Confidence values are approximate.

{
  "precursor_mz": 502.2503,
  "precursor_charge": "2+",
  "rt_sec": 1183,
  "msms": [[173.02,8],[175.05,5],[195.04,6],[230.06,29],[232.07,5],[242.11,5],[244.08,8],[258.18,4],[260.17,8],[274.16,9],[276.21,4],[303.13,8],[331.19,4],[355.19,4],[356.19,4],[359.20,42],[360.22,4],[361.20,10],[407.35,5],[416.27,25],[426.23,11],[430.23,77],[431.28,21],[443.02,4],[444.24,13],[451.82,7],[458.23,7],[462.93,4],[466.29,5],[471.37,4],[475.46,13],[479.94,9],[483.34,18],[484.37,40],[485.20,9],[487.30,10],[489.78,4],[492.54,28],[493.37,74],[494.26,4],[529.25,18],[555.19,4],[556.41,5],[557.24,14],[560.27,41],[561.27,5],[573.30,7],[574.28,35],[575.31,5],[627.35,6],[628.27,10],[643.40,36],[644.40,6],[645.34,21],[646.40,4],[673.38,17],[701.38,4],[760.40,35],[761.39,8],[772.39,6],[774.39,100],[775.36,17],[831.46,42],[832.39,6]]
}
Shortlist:
#1 TQMNVAPSR: probable
Molecular formula: C40H70N14O14S | Theoretical neutral mass: 1002.4917 Da | Mass error: -5.6 ppm | Bonds covered: 7 of 8 | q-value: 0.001 | Protein: Valine--tRNA ligase (valS, A0A1M5ZU27) | Species: Butyrivibrio fibrisolvens | Order not fixed by the main ion series: P7-S8
Identified fragments: y1 = 175.05; y3 = 359.20; y4 = 430.23; y5 = 529.25; y6 = 643.40; y7 = 774.39; y8^2 = 451.82; b2 = 230.06; b3 = 361.20; b5 = 574.28; b6 = 645.34; y2-H2O = 244.08; b4-NH3 = 458.23; b5-NH3 = 557.24; b6-H2O = 627.35; b6-NH3 = 628.27; prec-H2O^2 = 493.37; y3 13C = 360.22; y4 13C = 431.28; b5 13C = 575.31; y6 13C = 644.40; b6 13C = 646.40; y7 13C = 775.36

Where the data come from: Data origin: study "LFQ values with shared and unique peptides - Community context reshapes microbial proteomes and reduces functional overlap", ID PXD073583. Experimental condition: medium: YCFA medium. The peptides result from digestion with trypsin. Fragmentation = CID. MS2 resolution: low (0.5 m/z tolerance).